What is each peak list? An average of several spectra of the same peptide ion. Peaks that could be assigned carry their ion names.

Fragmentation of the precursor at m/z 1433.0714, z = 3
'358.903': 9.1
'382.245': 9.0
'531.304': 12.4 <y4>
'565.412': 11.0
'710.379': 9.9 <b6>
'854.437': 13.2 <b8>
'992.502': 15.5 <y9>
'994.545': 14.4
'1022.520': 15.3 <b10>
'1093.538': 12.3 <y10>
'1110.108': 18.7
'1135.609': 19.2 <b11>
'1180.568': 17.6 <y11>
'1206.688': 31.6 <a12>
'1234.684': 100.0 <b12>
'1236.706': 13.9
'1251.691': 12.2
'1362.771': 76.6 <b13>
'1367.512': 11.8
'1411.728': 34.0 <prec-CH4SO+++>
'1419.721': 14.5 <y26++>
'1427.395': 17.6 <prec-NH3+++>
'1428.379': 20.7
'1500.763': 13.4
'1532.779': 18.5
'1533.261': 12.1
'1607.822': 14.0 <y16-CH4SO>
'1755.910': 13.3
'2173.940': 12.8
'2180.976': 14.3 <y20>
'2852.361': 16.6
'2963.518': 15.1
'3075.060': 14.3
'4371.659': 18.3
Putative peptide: Q(-17.03)VTLRESGPALVKPTQTLTLTC(+57.02)TFSGFSLSTAGM(+15.99)SVGWIR
Match confidence: very likely
Monoisotopic mass: 4296.1923 Da
Matched intensity: 62%
Cleavages seen: 12 of 39
Order not fixed by the main ion series: Q1-E6, S7-G8, P9-A10, T15-L20, T21-L29, A32-V36, G37-R40

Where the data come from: The method of fragmentation was HCD.